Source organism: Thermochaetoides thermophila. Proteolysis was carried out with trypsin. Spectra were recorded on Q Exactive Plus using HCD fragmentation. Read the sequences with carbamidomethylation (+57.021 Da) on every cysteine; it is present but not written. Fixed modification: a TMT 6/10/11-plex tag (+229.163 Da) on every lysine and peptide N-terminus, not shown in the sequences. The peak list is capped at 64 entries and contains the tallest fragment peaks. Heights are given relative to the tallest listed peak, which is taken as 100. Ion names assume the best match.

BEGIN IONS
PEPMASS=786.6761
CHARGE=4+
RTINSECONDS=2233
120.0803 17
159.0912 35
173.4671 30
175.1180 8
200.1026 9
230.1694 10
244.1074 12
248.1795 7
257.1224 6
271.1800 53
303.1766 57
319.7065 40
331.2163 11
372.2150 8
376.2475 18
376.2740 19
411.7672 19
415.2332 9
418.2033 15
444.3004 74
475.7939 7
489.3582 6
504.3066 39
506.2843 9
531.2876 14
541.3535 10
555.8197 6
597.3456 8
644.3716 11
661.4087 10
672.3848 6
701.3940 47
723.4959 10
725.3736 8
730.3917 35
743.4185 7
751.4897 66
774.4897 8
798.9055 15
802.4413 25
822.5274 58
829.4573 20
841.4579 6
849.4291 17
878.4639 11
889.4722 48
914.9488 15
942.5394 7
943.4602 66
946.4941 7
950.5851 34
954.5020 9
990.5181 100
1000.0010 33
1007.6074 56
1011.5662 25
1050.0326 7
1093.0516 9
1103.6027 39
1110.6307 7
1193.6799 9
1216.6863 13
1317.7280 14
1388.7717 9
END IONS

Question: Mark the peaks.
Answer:
120.0803	Imm-F
159.0912	Imm-W
175.1180	y1
200.1026	internal AQ
230.1694	intact tag
244.1074	internal GW
257.1224	internal AQG
303.1766	y2
331.2163	b1
418.2033	y3
444.3004	b2
531.2876	y4
541.3535	b3
644.3716	y5
701.3940	y6
723.4959	a5
751.4897	b5
802.4413	y7
822.5274	b6
889.4722	y8
950.5851	b7
990.5181	y9
1007.6074	b8
1103.6027	y10
1193.6799	b9
1216.6863	y11
1317.7280	y12
1388.7717	y13

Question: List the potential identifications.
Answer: TLPPLAQGWEATNFATLITSTGLLDQR - 99%

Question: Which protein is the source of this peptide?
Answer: FAD dependent oxidoreductase domain-containing protein (CTHT_0051260, G0SDC2, Chaetomium thermophilum), residues 502 to 528.

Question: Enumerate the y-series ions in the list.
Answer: y1, y2, y3, y4, y5, y6, y7, y8, y9, y10, y11, y12 and y13.